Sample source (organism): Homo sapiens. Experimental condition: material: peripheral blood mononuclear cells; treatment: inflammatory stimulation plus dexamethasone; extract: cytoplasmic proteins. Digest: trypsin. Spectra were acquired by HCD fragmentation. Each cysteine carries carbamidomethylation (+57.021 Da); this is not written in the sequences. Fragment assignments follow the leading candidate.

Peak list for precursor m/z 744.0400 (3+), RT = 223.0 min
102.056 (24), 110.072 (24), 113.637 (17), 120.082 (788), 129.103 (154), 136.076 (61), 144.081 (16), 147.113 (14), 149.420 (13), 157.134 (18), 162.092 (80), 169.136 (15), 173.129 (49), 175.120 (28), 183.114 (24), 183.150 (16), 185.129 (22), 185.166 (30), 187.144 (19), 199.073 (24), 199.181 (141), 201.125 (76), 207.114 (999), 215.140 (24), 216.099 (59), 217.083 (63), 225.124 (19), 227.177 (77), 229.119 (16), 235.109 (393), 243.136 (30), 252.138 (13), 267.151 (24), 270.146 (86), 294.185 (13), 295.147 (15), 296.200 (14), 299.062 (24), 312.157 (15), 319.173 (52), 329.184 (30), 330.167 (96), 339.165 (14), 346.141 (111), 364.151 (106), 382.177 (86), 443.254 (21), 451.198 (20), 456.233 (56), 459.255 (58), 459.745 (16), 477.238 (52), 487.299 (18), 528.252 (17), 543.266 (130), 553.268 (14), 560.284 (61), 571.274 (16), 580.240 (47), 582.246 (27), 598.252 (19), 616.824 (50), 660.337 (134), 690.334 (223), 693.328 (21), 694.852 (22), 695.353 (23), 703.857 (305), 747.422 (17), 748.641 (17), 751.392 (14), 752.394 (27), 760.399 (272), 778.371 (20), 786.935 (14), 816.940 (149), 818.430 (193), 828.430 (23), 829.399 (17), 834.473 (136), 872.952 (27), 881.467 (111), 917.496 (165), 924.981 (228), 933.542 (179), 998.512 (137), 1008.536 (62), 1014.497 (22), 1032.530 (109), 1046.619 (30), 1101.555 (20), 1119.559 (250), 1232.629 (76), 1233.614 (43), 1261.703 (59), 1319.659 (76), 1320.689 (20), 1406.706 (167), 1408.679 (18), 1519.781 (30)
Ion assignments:
* 175.120 = y1
* 319.173 = y3
* 456.233 = y4
* 543.266 = y5
* 690.334 = y6
* 818.430 = y7
* 917.496 = y8
* 459.255 = y8^2+
* 1032.530 = y9
* 1119.559 = y10
* 560.284 = y10^2+
* 1232.629 = y11
* 616.824 = y11^2+
* 660.337 = y12^2+
* 1406.706 = y13
* 703.857 = y13^2+
* 1519.781 = y14
* 760.399 = y14^2+
* 816.940 = y15^2+
* 881.467 = y16^2+
* 924.981 = y17^2+
* 998.512 = y18^2+
* 235.109 = b2
* 382.177 = b3
* 598.252 = b5
* 1101.555 = y10-H2O
* 694.852 = y13-H2O^2+
* 751.392 = y14-H2O^2+
* 872.952 = y16-NH3^2+
* 451.198 = b4-H2O
* 580.240 = b5-H2O
* 693.328 = b6-H2O
* 207.114 = a2
* 173.129 = IS-CO internal
* 183.114 = IS-H2O internal
* 199.073 = SE-H2O internal
* 199.181 = II-CO internal
* 201.125 = IS internal
* 215.140 = EI-CO internal
* 217.083 = SE internal
* 225.124 = EI-H2O internal
* 227.177 = II internal
* 243.136 = EI internal
* 267.151 = FF-CO internal
* 295.147 = FF internal
* 312.157 = SEI-H2O internal
* 330.167 = SEI internal
* 346.141 = FSE-H2O internal
* 364.151 = FSE internal
* 443.254 = SEII internal
* 477.238 = FSEI internal
* 102.056 = imm E
* 110.072 = imm H
* 120.082 = imm F
* 695.353 = y13-H2O^2+ M+1
Peptide: SFFSEIISSISDVKFSHSGR - 99%
Explained intensity: 80%; Bond coverage: 17 of 19; Order not fixed by the main ion series: S1-F2, S18-G19